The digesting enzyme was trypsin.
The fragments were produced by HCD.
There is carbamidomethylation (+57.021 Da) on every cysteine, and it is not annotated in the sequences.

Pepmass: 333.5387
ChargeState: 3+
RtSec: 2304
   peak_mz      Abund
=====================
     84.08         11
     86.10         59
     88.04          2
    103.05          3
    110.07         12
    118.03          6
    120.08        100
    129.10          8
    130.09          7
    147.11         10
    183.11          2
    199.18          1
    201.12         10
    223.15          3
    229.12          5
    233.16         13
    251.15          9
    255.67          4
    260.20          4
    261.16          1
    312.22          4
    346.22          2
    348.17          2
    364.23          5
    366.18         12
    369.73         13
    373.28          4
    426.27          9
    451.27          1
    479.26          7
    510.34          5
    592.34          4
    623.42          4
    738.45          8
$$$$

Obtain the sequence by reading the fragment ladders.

With a charge of 3+, the precursor at m/z 333.5387 amounts to 997.594 Da as a neutral molecule.

Here is the y series, read from the C-terminus and starting from water plus a proton (19.018):
y1 147.11: +128.09 = K
y2 260.20: +113.09 = L/I
y3 373.28: +113.08 = L/I
y4 510.34: +137.06 = H
y5 623.42: +113.08 = L/I
y6 738.45: +115.03 = D
Between the last y ion and the whole peptide (MH+): 260.15 = a gap, perhaps F + L/I

Reading, N- to C-terminus: [260.15 Da]DLHLLK (unresolved stretches are given as masses). Mass does not tell L from I, so L stands for either.

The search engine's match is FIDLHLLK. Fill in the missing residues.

260.15 = FI (calculated 260.152)
Whole peptide: calculated 997.596 Da, measured 997.594.

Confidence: firm, 99%
Marked peaks:
- immonium F, 120.08
- immonium L/I, 86.10
- y6²⁺, 369.73
- a2, 233.16
- immonium H, 110.07
- internal DLH, 366.18
- immonium K-NH3, 84.08
- internal ID-CO, 201.12
- y1, 147.11
- y7²⁺, 426.27
- internal LH, 251.15
- y6, 738.45
- y1-H2O, 129.10
- y1-NH3, 130.09
- internal IDLH, 479.26
- y4, 510.34
- internal ID, 229.12
- internal LHL, 364.23
- y5²⁺, 312.22
- y3, 373.28
- y5, 623.42
- y4²⁺, 255.67
- y2, 260.20
- internal LH-CO, 223.15
- immonium D, 88.04
- b2, 261.16